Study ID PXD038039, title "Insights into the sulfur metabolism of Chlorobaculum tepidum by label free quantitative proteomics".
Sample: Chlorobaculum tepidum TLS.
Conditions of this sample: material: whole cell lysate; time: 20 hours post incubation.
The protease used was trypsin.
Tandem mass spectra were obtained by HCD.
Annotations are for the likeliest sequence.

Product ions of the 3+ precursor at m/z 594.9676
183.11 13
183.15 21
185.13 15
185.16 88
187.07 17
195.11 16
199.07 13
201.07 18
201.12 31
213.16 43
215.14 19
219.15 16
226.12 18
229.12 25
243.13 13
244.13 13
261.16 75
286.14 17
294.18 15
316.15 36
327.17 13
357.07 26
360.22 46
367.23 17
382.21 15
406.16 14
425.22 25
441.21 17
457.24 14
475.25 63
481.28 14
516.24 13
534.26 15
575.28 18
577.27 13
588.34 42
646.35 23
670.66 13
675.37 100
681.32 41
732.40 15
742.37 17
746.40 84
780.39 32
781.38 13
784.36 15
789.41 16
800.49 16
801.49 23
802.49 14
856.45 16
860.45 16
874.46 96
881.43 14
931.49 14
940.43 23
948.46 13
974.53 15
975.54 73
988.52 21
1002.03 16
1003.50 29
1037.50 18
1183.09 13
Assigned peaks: 261.16 y2 +NK, 360.22 y3 +V, 475.25 y4 +D, 588.34 y5 +I, 675.37 y6 +S, 746.40 y7 +A, 874.46 y9 +GA, 1003.50 y10 +E, 534.26 b4, 681.32 b5 +F, 780.39 b6 +V, 1037.50 b9 +EGA, 244.13 y2-17, 457.24 y4-18, 856.45 y9-18, 516.24 b4-18, 183.11 internal-SI-18, 187.07 internal-EG, 201.12 internal-SI, 229.12 internal-VE, 286.14 internal-VEG, 316.15 internal-SID, 406.16 internal-EEF
First choice: FKEEFVEGAASIDVNK (high, 99%)
Mods: none; Elemental formula: C80H123N19O27; Calculated monoisotopic mass: 1781.8836 Da; Precursor mass error: -1.5 ppm; Intensity explained: 50%; Backbone bonds with an ion: 10 of 15; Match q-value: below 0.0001; Protein: DNA polymerase III subunit alpha (dnaE, Q8KE50); Residues: 749-764; Measured neutral mass: 1781.881 Da; Order not shown by the fragments: F1-E4, G8-A9, N15-K16